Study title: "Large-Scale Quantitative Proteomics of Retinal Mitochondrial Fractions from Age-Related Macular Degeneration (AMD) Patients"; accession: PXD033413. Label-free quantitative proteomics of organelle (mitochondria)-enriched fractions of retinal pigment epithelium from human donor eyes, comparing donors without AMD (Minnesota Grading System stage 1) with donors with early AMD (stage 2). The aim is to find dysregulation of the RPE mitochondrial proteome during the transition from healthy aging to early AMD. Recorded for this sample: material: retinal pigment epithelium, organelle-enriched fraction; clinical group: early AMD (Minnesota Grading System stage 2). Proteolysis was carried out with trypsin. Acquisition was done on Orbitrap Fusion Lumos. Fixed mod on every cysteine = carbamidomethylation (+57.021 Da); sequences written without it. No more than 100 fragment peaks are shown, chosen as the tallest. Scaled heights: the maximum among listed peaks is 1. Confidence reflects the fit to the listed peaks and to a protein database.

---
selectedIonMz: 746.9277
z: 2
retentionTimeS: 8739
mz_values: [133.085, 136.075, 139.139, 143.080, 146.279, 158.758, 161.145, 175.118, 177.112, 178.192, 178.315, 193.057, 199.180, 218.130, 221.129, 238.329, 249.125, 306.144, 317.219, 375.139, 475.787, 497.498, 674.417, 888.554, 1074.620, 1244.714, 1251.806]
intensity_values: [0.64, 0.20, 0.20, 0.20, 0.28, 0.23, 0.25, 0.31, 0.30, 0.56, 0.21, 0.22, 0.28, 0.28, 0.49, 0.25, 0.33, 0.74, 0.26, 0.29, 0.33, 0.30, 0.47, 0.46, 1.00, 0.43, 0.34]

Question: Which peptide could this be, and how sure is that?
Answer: TFGIWTLLSSVIR, 0.99

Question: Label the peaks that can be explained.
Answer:
| m/z | ion |
|---|---|
| 175.12 | y(1) |
| 674.42 | y(6) |
| 888.55 | y(8) |
| 1074.62 | y(9) |
| 1244.71 | y(11) |
| 249.13 | b(2) |
| 306.14 | b(3) |
| 221.13 | a(2) |